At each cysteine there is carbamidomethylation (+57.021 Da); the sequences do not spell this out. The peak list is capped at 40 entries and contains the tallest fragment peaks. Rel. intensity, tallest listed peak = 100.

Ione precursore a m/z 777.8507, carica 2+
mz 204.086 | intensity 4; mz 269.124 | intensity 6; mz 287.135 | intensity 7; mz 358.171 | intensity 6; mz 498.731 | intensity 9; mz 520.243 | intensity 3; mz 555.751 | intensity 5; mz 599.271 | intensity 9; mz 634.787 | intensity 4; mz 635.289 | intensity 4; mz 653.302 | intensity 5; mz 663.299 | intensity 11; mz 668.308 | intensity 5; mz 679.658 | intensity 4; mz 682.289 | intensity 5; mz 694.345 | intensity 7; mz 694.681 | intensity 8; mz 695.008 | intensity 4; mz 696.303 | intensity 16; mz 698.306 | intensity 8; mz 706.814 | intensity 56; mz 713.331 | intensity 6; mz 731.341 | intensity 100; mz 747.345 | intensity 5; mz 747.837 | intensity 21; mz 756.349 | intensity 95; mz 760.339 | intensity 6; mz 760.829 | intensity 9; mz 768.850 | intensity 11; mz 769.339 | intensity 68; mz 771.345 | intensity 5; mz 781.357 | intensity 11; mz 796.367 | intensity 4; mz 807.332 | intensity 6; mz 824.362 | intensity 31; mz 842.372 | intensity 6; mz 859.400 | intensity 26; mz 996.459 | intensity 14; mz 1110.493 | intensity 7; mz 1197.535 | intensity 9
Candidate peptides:
#1 [Carbamyl]-VSGASNHQPNSNSGR: near certain, 99%
Elemental formula: C59H95N25O25; Mass error: -4.0 ppm; Species: Homo sapiens; Precursor neutral mass: 1553.687 Da; Residues whose order the peaks leave open: P9-N10, S11-R15
Assignments:
520.243 → y5
731.341 → y7
859.400 → y8
996.459 → y9
498.731 → y9^2
1110.493 → y10
555.751 → y10^2
1197.535 → y11
599.271 → y11^2
634.787 → y12^2
663.299 → y13^2
706.814 → y14^2
287.135 → b3
358.171 → b4
696.303 → b7
824.362 → b8
713.331 → y7-18
842.372 → y8-17
698.306 → y14-17^2
269.124 → b3-18
807.332 → b8-17
682.289 → b14-17^2
668.308 → a7
796.367 → a8
768.850 → prec-18^2
769.339 → prec-17^2
635.289 → y12^2 isotope

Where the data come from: The biological material was derived from Homo sapiens. Sample conditions: strain: BT-474; material: cultured breast cancer cells; extract: full proteome, hydrophilic strong anion exchange fractionation; fraction: 1. Dissociation method: HCD.